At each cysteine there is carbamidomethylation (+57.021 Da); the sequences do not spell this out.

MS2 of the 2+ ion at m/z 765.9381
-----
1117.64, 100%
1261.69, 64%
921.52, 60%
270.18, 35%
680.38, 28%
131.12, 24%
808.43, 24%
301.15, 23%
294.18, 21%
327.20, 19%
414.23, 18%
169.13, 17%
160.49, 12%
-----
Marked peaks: 294.18 (y2), 680.38 (y5), 808.43 (y6), 921.52 (y7), 1117.64 (y9), 1261.69 (y11), 270.18 (b2), 327.20 (b3), 414.23 (b4), 301.15 (internal K[Formyl]GS)
Best match: LK[Formyl]GSPVIQVTWFK, 80%; or [Formyl]-LKGSPVIQVTWFK, 10%

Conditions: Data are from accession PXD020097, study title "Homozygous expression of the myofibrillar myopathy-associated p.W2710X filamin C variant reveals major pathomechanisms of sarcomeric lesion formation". Organism of origin: Mus musculus. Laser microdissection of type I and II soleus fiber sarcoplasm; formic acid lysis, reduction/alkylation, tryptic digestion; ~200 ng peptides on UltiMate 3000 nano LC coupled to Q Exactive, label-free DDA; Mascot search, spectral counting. Sample conditions: material: soleus muscle fiber sarcoplasm, laser-microdissected; extract: tryptic digest. Digested with trypsin. Instrument for these spectra: Q Exactive.